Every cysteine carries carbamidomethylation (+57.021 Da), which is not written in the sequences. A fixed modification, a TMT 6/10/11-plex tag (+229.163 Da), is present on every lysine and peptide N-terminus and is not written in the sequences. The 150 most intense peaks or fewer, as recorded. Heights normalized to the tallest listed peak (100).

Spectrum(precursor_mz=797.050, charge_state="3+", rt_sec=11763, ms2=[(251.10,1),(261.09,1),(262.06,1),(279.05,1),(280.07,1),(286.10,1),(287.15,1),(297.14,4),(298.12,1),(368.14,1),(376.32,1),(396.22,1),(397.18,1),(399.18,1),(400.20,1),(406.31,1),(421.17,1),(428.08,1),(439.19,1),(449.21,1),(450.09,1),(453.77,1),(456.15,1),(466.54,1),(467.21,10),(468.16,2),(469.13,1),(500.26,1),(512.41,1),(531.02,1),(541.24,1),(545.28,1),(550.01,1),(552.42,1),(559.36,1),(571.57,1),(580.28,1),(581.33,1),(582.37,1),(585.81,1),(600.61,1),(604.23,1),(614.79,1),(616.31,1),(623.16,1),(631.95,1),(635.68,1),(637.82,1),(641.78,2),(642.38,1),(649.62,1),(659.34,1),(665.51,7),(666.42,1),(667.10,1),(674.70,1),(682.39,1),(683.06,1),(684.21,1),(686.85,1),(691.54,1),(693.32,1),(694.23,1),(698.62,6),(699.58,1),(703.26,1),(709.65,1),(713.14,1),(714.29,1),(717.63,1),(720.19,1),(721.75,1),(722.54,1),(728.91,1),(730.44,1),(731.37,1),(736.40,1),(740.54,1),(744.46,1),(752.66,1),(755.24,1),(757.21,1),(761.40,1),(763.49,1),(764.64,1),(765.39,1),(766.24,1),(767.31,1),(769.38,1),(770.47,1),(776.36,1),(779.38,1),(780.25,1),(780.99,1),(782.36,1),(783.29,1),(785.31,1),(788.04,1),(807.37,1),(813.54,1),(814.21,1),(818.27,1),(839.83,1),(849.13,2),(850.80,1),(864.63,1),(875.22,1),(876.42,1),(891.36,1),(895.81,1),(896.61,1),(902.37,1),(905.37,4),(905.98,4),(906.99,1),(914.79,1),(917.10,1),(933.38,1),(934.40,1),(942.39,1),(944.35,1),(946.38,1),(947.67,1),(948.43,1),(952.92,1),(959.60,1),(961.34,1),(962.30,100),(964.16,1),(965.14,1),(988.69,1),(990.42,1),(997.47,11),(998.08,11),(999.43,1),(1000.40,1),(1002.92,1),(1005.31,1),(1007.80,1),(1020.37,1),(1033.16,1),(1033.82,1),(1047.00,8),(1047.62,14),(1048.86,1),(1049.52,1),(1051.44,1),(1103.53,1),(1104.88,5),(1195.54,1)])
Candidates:
* ELACDDPETEHVALIAVDY, probability 90%
Elemental formula: C101[13C]4H162N23[15N]O37S | Monoisotopic mass: 2388.1358 Da | Matched intensity: 66% | Bonds covered: 5 of 18 | Source protein: Alpha-2-HS-glycoprotein (Ahsg, P24090) | Protein's organism: Rattus norvegicus | Measured neutral mass: 2388.128 Da | Order not fixed by the main ion series: E1-A13
Annotated peaks: 297.14 (y2) | 467.21 (y4) | 849.13 (b13++) | 962.30 (b15++) | 997.47 (b16++) | 1047.00 (b17++) | 1104.88 (b18++) | 468.16 (y4 iso1)

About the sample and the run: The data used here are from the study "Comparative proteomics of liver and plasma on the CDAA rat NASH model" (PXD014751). Taxon: Rattus norvegicus. Recorded for this sample: strain: Han Wistar (RjHan:WI); time: 12 weeks on diet; diet: CDAA and CSAA animals mixed in one TMT plex. Digestion enzyme: trypsin. Spectra from Orbitrap Fusion Lumos, fragmentation method CID. Expect fragment mass errors of up to 0.5 m/z.